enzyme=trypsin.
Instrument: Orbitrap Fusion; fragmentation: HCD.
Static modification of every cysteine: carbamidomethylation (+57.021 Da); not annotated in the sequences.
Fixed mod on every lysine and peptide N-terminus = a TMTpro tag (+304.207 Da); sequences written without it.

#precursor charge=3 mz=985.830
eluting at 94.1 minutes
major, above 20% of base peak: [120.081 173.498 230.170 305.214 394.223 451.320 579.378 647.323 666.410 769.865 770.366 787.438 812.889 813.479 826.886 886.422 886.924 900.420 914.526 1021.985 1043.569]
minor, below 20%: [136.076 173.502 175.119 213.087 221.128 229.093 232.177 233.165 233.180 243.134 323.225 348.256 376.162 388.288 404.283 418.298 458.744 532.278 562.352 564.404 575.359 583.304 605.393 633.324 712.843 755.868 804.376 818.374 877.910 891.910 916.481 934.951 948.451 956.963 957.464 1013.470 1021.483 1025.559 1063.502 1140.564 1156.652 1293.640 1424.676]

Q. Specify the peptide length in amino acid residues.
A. Residue count: 19.

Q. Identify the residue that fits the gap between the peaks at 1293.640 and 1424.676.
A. The difference is 131.036, which corresponds to methionine (M), residue mass 131.040.

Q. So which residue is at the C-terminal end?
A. The residue is lysine (K).

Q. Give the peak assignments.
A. 120.081 is Imm-F; 213.087 is int(PD); 229.093 is int(NN); 243.134 is int(IE); 305.214 is whole tag; 376.162 is int(NNF); 394.223 is b4^2; 451.320 is y1; 458.744 is b5^2; 532.278 is b6^2; 562.352 is y2-NH3; 575.359 is b2; 579.378 is y2; 647.323 is b8^2; 666.410 is y3; 712.843 is b9^2; 769.865 is b10^2; 770.366 is b10^2 13C; 787.438 is b4; 813.479 is y4; 818.374 is b11-NH3^2; 826.886 is b11^2; 891.910 is b12-NH3^2; 900.420 is b12^2; 914.526 is y5; 916.481 is b5; 948.451 is b13-NH3^2; 956.963 is b13^2; 957.464 is b13^2 13C; 1021.483 is b14^2; 1025.559 is y6-H2O; 1043.569 is y6; 1063.502 is b15-NH3^2; 1156.652 is y7; 1293.640 is b8; 1424.676 is b9

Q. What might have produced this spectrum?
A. {"NRPDEFTEMNNFIETFSQK": 0.99}

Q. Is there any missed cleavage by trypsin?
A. Zero.

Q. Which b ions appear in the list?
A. b2, b4, b5, b6, b8, b9, b10, b11, b12, b13 and b14.